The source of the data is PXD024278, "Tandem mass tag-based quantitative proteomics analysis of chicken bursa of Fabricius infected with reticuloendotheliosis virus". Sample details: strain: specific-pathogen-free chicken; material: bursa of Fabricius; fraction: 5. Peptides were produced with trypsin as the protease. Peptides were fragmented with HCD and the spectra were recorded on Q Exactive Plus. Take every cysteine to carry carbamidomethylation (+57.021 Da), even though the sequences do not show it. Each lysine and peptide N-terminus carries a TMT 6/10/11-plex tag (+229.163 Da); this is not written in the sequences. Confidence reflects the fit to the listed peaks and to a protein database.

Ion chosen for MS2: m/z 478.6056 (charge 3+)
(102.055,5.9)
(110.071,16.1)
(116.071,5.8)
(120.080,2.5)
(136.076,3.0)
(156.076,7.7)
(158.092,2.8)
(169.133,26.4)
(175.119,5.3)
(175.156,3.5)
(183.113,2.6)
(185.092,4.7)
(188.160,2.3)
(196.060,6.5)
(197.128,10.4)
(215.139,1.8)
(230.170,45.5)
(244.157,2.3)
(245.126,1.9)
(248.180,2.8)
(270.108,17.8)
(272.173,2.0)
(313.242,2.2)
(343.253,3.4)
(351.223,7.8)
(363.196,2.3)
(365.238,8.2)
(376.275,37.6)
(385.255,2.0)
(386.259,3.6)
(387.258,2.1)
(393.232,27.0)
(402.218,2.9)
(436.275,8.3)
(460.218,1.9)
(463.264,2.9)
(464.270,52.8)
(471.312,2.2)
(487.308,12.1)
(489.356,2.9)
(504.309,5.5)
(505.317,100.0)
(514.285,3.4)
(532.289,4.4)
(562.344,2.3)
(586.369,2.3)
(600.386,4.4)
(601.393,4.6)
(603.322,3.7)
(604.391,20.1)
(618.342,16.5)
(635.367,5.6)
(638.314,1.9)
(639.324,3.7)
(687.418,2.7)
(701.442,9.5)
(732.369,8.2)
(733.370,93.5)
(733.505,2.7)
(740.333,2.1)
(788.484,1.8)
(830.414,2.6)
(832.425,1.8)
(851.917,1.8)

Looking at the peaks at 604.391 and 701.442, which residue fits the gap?
It works out to 97.051, which fits proline (P) (residue mass 97.053).

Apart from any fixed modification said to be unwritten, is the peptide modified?
No, nothing to report.

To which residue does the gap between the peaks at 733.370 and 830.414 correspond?
The spacing comes out at 97.044. That corresponds to proline (P), residue mass 97.053.

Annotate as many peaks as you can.
imm(E) (102.055) | imm(Y) (136.076) | internal-PV-CO (169.133) | internal-PV (197.128) | intact tag (230.170) | y2-H2O++ (244.157) | internal-PGD (270.108) | y4++ (351.223) | a1 (365.238) | y1 (376.275) | b1 (393.232) | a2 (436.275) | b2 (464.270) | y2-H2O (487.308) | y2 (505.317) | y3-H2O (586.369) | y3 (604.391) | b4 (618.342) | y4 (701.442) | b5 (733.370) | b6 (830.414)

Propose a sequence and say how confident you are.
YAPGDPVEK [0.99]

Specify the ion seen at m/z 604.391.
Identity of m/z 604.391: y3 - the last 3 residues (VEK), charge 1+.

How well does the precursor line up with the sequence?
Referenced to the computed m/z of 478.6062, the error is -1.3 ppm.

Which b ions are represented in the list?
b1, b2, b4, b5 and b6.

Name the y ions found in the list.
y1, y2, y3 and y4.